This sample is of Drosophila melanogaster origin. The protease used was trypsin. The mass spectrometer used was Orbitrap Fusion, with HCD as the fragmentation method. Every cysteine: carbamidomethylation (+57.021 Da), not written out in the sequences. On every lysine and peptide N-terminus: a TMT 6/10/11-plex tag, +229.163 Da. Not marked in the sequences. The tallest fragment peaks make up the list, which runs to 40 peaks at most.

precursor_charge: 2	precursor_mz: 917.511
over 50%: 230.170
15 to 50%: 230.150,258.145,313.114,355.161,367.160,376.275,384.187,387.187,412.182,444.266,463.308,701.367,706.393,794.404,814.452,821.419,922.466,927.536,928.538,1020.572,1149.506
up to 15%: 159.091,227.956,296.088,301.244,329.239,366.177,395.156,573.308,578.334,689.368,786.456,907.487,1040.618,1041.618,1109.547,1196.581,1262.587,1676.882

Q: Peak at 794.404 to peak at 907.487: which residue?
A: The separation is 113.083, consistent with leucine or isoleucine (L/I) at residue mass 113.084.

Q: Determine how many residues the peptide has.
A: 12 residues in total.

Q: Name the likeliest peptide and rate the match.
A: VDEQILIGSCNK, confident, 99%

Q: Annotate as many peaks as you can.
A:
  230.170 tag ion
  258.145 int(IGS)
  301.244 a1
  329.239 b1
  376.275 y1
  444.266 b2
  573.308 b3
  701.367 b4
  786.456 a5
  794.404 y5
  814.452 b5
  907.487 y6
  927.536 b6
  1020.572 y7
  1040.618 b7

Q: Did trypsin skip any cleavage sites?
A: Count: 0.

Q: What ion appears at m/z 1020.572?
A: m/z 1020.572 is identified as y7, representing the last 7 residues (LIGSCNK), charge 1+.